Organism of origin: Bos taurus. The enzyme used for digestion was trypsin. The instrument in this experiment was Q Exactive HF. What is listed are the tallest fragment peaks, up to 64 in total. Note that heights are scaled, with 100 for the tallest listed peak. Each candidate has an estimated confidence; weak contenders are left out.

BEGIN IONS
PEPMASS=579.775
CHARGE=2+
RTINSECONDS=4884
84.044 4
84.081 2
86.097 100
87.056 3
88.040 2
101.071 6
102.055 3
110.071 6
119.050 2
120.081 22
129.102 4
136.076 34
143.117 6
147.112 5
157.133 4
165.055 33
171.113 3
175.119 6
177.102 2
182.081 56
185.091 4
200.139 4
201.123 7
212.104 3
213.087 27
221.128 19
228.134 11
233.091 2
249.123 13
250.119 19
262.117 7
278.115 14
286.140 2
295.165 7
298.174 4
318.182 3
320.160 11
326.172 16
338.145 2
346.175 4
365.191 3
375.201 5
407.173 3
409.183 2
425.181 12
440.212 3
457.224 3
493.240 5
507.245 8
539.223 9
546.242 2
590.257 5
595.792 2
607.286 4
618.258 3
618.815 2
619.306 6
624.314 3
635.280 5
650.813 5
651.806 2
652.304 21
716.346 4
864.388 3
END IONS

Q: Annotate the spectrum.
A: y(1) +Y = 182.081 | y(2) +I = 295.165 | y(4) +PD = 507.245 | b(2) +NY = 278.115 | b(3) +F = 425.181 | b(4) +N = 539.223 | b(5) +L = 652.304 | b(7) +PD = 864.388 | b(3)-H2O = 407.173 | b(5)-NH3 = 635.280 | a(1) = 87.056 | a(2) = 250.119 | a(5) = 624.314 | internal PD-CO = 185.091 | internal NL-CO = 200.139 | internal PD = 213.087 | internal NL = 228.134 | internal FN = 262.117 | internal LPD = 326.172 | internal FNL = 375.201 | internal NLPD = 440.212 | L/I immonium = 86.097 | D immonium = 88.040 | F immonium = 120.081 | Y immonium = 136.076

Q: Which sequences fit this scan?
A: NYFNLPDIY
Certainty: confident

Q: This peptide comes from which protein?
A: Oxysterol-binding protein (OSBPL1A, A0A3Q1MG93), residues 1004 to 1012.

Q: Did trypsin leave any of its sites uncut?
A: None were missed.

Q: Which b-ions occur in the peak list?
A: b2, b3, b4, b5 and b7.

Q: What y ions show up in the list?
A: y1, y2 and y4.